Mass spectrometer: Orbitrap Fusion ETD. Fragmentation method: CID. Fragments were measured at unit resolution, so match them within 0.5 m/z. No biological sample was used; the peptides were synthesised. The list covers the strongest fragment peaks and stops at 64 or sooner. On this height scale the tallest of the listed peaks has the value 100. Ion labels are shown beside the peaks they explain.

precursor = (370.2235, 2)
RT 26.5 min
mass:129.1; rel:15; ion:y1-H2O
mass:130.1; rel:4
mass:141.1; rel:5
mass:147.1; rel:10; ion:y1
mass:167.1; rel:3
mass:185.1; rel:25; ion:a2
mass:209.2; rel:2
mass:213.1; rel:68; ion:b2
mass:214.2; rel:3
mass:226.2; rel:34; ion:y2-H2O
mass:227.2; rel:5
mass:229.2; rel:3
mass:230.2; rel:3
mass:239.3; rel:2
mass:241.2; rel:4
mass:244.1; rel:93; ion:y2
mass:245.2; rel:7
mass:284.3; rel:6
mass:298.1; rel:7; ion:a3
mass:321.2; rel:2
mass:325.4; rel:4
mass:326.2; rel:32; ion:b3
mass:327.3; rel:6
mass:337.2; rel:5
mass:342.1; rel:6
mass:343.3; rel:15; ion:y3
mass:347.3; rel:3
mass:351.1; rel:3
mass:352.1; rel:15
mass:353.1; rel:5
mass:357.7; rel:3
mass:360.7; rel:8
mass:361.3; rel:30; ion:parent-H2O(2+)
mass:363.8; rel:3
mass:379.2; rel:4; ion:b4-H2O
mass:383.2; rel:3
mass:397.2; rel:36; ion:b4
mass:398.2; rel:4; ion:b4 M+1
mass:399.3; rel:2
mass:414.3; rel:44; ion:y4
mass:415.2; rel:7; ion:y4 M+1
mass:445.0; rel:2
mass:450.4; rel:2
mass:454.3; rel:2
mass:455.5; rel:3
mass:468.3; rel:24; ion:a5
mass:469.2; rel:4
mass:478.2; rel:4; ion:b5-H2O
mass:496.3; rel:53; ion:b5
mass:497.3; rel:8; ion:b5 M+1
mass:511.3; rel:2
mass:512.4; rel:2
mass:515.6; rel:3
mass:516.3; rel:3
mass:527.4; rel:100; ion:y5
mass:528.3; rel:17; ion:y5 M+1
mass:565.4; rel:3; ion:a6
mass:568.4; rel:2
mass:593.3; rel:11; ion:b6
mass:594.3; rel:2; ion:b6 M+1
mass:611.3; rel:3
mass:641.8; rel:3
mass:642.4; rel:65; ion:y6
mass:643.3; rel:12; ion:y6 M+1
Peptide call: PDIAVPK
Estimated confidence: high
Modified residues: none | Error: +6.6 ppm | Explained intensity: 83% | Bonds covered: 6 of 6 | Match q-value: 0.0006 | Neutral mass: 738.432 Da | Order not shown by the fragments: none